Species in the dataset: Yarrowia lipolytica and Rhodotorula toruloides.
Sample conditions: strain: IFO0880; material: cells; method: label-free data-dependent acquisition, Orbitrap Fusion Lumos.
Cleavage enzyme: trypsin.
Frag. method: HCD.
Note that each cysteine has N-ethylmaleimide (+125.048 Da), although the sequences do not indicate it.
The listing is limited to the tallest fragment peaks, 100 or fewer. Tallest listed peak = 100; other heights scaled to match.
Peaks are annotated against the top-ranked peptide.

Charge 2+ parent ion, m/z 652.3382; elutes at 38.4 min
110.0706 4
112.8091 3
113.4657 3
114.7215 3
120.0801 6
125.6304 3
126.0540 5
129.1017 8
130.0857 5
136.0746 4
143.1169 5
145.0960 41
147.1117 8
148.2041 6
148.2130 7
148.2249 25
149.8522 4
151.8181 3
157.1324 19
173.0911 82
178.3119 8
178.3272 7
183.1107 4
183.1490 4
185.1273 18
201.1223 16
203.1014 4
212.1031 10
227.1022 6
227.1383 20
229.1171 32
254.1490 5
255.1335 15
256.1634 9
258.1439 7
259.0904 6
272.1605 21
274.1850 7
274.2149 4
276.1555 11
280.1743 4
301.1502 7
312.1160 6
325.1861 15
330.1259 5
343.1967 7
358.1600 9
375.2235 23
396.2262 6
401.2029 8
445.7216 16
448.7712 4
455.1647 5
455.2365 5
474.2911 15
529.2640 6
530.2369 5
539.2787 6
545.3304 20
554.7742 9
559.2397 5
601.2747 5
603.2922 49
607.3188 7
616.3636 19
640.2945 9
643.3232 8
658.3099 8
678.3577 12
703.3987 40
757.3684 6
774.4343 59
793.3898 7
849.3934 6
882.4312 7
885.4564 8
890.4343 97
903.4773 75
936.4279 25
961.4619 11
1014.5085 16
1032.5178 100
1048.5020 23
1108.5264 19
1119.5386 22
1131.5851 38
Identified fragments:
y1 +K: 147.1117
y2 +E: 276.1555
y3 +V: 375.2235
y4 +V: 474.2911
y5 +A: 545.3304
y6 +A: 616.3636
y7 +S: 703.3987
y8 +A: 774.4343
y9 +E: 903.4773
y10 +E: 1032.5178
y11 +V: 1131.5851
b2 +TA: 173.0911
b3 +V: 272.1605
b4 +E: 401.2029
b5 +E: 530.2369
b6 +A: 601.2747
y1-H2O: 129.1017
y1-NH3: 130.0857
y2-H2O: 258.1439
y7-H2O^2: 343.1967
y9-H2O: 885.4564
y10-H2O: 1014.5085
b3-H2O: 254.1490
a2: 145.0960
internal VE-CO: 201.1223
internal VE: 229.1171
internal EE: 259.0904
internal ASAA: 301.1502
internal VEE: 358.1600
Proposed sequence: TAVEEASAAVVEK 0.99
Modified residues: none | Elemental formula: C55H94N14O22 | Theoretical neutral mass: 1302.6667 Da | Error: -3.7 ppm | Explained intensity: 53% | Backbone bonds with an ion: 11 of 12 | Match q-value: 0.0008 | Observed mass: 1302.662 Da